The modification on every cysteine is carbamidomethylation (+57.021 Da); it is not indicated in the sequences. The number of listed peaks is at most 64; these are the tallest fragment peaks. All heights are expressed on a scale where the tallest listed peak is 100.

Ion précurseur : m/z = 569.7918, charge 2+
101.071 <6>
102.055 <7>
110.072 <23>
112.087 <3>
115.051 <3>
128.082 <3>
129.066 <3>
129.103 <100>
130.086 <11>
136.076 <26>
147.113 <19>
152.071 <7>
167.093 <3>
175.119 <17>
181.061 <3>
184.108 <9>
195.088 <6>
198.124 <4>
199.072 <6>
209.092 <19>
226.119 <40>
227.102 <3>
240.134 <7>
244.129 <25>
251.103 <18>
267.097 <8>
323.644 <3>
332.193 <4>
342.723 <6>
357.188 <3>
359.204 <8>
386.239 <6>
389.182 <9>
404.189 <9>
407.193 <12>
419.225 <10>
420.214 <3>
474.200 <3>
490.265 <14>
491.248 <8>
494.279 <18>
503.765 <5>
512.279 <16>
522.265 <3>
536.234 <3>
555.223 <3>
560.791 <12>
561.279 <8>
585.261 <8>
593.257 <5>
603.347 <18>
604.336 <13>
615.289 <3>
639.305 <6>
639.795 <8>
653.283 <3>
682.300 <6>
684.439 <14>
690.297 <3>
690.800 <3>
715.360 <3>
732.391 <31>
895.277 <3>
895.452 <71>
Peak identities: 147.113 (y1 +K), 332.193 (y3 +GQ), 419.225 (y4 +S), 490.265 (y5 +A), 603.347 (y6 +L), 732.391 (y7 +Q[Deamidated]), 895.452 (y8 +Y), 512.279 (y9^2 +K), 244.129 (b2 +DK), 407.193 (b3 +Y), 536.234 (b4 +Q[Deamidated]), 129.103 (y1-H2O), 130.086 (y1-NH3), 715.360 (y7-NH3), 503.765 (y9-NH3^2), 226.119 (b2-H2O), 227.102 (b2-NH3), 389.182 (b3-H2O), 560.791 (p-H2O^2), 561.279 (p-NH3^2), 101.071 (Imm-Q), 136.076 (Imm-Y)
Best hit: DKYQ[Deamidated]LASGQK (0.99)
Molecular formula: C49H79N13O18
Calculated monoisotopic mass: 1137.5666 Da
Precursor error: +2.1 ppm
Share of listed intensity explained: 60%
Source protein: Prolyl hydroxylase EGLN2 (EGLN2, Q96KS0)
Neutral mass: 1137.569 Da
Residues whose order the peaks leave open: G8-Q9

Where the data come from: organism=Homo sapiens. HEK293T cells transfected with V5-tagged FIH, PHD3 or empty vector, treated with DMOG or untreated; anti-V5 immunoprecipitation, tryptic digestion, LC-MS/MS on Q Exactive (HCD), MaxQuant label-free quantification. Experimental condition: strain: HEK293T; medium: DMEM with 10% fetal calf serum and 2 mM glutamine; method: Q Exactive, HCD, label-free. The digestion used trypsin. Tandem mass spectra were obtained by HCD.